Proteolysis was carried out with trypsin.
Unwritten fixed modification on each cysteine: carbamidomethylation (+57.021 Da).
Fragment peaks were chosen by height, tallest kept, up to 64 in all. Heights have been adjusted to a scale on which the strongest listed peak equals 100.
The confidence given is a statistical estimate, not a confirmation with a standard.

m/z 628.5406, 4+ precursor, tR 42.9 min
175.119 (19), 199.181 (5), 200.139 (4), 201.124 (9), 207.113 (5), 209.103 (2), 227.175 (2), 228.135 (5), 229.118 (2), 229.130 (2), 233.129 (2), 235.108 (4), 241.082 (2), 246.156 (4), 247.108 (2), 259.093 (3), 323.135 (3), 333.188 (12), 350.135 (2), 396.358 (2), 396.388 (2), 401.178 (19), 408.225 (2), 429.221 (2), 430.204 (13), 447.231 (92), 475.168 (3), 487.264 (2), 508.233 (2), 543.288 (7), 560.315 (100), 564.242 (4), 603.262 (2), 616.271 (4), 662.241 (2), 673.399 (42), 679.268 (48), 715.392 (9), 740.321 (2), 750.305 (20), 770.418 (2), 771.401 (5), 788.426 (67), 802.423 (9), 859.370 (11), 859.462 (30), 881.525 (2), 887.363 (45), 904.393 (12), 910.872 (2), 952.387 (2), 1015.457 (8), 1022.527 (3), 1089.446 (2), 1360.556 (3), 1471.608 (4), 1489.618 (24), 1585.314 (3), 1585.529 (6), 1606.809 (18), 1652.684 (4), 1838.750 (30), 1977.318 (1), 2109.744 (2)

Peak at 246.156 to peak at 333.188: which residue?
A gap of 87.032 fits serine (S), residue mass 87.032.

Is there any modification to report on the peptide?
None to report.

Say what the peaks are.
175.12 y1 | 246.16 y2 | 333.19 y3 | 447.23 y4 | 560.32 y5 | 673.40 y6 | 788.43 y7 | 859.46 y8 | 1022.53 y9 | 401.18 b3 | 564.24 b4 | 679.27 b5 | 750.31 b6 | 887.36 b7 | 1015.46 b8 | 508.23 b8++ | 616.27 b10++ | 1489.62 b12 | 1652.68 b13 | 1838.75 b15 | 229.13 y2-NH3 | 429.22 y4-H2O | 430.20 y4-NH3 | 543.29 y5-NH3 | 770.42 y7-H2O | 771.40 y7-NH3 | 662.24 b5-NH3 | 1471.61 b12-H2O | 910.87 b15-H2O++ | 859.37 a7 | 199.18 internal LL-CO | 200.14 internal LN-CO | 201.12 internal DL-CO | 207.11 internal YA-CO | 209.10 internal AH | 227.18 internal LL | 228.14 internal LN | 229.12 internal DL | 235.11 internal YA | 241.08 internal EE-H2O | 259.09 internal EE | 350.14 internal YDA | 475.17 internal TDEE

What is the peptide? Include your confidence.
REDYDAHKTDEEYADLLNSAR
Confidence: 99%

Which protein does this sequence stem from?
PwLAP aminopeptidase (M17 family) (A0A5K4F847), residues 478 to 498; the same sequence is also encoded elsewhere (other genes: 2).